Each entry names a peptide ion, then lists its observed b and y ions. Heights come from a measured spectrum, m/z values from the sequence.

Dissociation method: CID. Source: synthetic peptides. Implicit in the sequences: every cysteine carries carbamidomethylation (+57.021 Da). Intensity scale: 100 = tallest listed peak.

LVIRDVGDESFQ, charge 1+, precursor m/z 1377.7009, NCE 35
482.345 2 b4
597.372 8 b5
696.440 1 b6
753.462 2 b7
868.489 100 b8
997.531 17 b9
1052.464 1 y9
1084.563 3 b10
1165.548 1 y10
1231.632 13 b11

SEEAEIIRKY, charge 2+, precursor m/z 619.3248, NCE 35
182.081 2 y1
217.082 31 b2
310.176 18 y2
346.124 22 b3
346.726 6 y5 2+
411.248 3 y6 2+
417.162 14 b4
446.766 30 y7 2+
464.740 4 b8 2+
466.277 64 y3
511.287 100 y8 2+
528.788 12 b9 2+
546.204 21 b5
575.809 12 y9 2+
579.361 84 y4
659.288 21 b6
692.445 88 y5
772.372 7 b7
821.488 82 y6
892.525 73 y7
928.473 57 b8
1021.568 38 y8
1056.568 12 b9

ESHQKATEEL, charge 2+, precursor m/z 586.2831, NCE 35
261.145 5 y2
456.215 5 b8 2+
478.246 100 y8 2+
482.199 10 b4
520.736 57 b9 2+
521.762 29 y9 2+
681.331 5 b6
690.367 10 y6
782.379 5 b7
818.425 10 y7
911.422 14 b8

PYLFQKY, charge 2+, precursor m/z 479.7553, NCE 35
182.081 14 y1
261.123 63 b2
293.155 2 y4 2+
310.176 15 y2
374.207 33 b3
389.218 9 b6 2+
431.229 1 y6 2+
438.235 8 y3
521.276 12 b4
585.303 44 y4
649.334 22 b5
698.387 100 y5
777.429 22 b6
861.451 22 y6

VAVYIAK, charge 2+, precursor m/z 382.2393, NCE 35
147.113 1 y1
171.113 34 b2
218.150 1 y2
270.181 5 b3
297.186 7 y5 2+
331.234 2 y3
332.705 1 y6 2+
433.245 1 b4
494.297 21 y4
593.366 100 y5
617.366 2 b6
664.403 23 y6

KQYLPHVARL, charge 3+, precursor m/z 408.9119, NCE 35
298.187 5 y5 2+
346.714 30 y6 2+
359.240 20 y3
384.214 23 b6 2+
403.256 100 y7 2+
433.748 3 b7 2+
458.309 34 y4
484.787 27 y8 2+
533.308 5 b4
548.817 20 y9 2+
595.367 6 y5
630.361 5 b5
692.420 14 y6
805.504 3 y7

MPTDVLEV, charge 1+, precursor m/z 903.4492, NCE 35
330.148 2 b3
360.213 1 y3
445.175 13 b4
459.281 4 y4
544.244 43 b5
574.308 2 y5
657.328 67 b6
675.356 1 y6
772.409 5 y7
786.370 100 b7

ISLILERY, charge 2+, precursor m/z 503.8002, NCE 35
182.081 7 y1
201.123 14 b2
290.658 1 y4 2+
314.207 18 b3
338.182 10 y2
347.200 1 y5 2+
403.742 18 y6 2+
413.263 12 b7 2+
427.292 36 b4
447.258 3 y7 2+
467.225 47 y3
540.376 16 b5
580.309 100 y4
669.418 3 b6
693.393 50 y5
806.477 47 y6
825.519 22 b7
893.509 14 y7

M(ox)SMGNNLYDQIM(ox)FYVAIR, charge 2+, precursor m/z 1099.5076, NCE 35
359.240 21 y3
366.115 5 b3
423.137 2 b4
458.309 19 y4
537.180 5 b5
578.813 2 y9 2+
621.372 28 y5
636.326 2 y10 2+
651.223 4 b6
717.858 11 y11 2+
764.307 9 b7
768.440 100 y6
774.400 4 y12 2+
831.421 5 y13 2+
888.443 4 y14 2+
915.476 53 y7
916.954 33 y15 2+
927.370 11 b8
982.474 11 y16 2+
1025.990 16 y17 2+
1028.560 25 y8
1042.397 21 b9
1156.618 33 y9
1170.455 4 b10
1271.645 61 y10
1283.539 16 b11
1430.575 9 b12
1434.709 58 y11
1547.793 16 y12
1577.643 7 b13
1661.836 11 y13
1740.707 11 b14
1775.879 7 y14
1832.900 7 y15
1839.775 18 b15
1910.812 5 b16

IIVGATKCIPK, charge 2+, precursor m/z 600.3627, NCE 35
227.175 10 b2
244.166 16 y2
326.244 2 b3
357.250 1 y3
383.265 1 b4
409.234 3 y7 2+
437.744 16 y8 2+
454.302 2 b5
478.784 5 b9 2+
487.279 100 y9 2+
517.280 7 y4
527.310 1 b10 2+
543.821 18 y10 2+
555.350 3 b6
645.375 5 y5
683.445 2 b7
746.423 12 y6
817.460 8 y7
843.476 4 b8
874.482 31 y8
956.560 29 b9
973.550 36 y9

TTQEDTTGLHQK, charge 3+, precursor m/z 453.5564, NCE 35
147.113 2 y1
203.103 13 b2
275.171 3 y2
291.672 2 y5 2+
342.195 5 y6 2+
392.719 12 y7 2+
412.230 6 y3
514.754 14 y9 2+
525.314 1 y4
542.749 2 b10 2+
575.231 4 b5
578.783 100 y10 2+
582.336 5 y5
629.307 15 y11 2+

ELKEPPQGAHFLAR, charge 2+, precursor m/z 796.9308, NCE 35
371.229 5 b3
411.721 3 b7 2+
498.772 5 y9 2+
500.271 27 b4
506.309 3 y4
547.299 38 y10 2+
611.820 3 y11 2+
643.367 5 y5
675.867 14 y12 2+
732.410 18 y13 2+
771.426 8 y7
996.537 6 y9
1093.590 100 y10
1222.633 12 y11
1350.728 3 y12
1418.743 2 b13

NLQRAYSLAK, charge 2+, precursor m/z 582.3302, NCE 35
218.150 14 y2
228.134 2 b2
331.234 8 y3
356.193 3 b3
373.701 2 b6 2+
404.737 4 y7 2+
417.217 8 b7 2+
418.266 16 y4
468.767 11 y8 2+
473.759 6 b8 2+
509.277 5 b9 2+
512.294 12 b4
525.309 30 y9 2+
652.366 9 y6
746.394 26 b6
808.468 7 y7
833.426 30 b7
936.526 12 y8
946.510 59 b8
1017.548 100 b9